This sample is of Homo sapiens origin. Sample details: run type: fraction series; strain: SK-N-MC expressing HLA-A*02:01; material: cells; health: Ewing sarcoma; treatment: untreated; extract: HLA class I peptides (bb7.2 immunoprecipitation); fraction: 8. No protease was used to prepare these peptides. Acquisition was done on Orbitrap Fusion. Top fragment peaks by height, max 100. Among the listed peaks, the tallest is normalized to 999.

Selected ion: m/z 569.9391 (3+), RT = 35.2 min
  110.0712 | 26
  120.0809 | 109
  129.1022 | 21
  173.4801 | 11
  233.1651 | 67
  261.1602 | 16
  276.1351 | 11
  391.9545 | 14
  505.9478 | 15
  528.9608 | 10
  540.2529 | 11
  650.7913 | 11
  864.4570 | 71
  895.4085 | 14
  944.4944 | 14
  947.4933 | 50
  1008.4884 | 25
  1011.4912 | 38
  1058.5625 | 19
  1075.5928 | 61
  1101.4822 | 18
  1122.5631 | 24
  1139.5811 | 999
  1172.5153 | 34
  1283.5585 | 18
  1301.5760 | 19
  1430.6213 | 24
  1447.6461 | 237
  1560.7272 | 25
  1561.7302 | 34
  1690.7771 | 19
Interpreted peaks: immonium H 110.07 | immonium F 120.08 | a2 233.17 | b2 261.16 | y4 540.25 | y11^2 650.79 | y9 1101.48 | y10 1172.52 | y11-NH3 1283.56 | y12-NH3 1430.62 | y12 1447.65 | y13 1560.73 | b13 1561.73
Best hit: FLFQAHEASHHQQQ
Confidence in the match: 99%
Elemental formula: C76H106N24O22 | Matched intensity: 30% | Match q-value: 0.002 | Source protein: Vascular endothelial zinc finger 1 (VEZF1, Q14119) | Residues: 8-21 | Observed mass: 1706.795 Da
Probably co-isolated: KM(+15.99)YGRNELI (2+, m/z 570.30): b2 276.14 | y7 864.46 | b7 895.41 | b8 1008.49 | y8 1011.49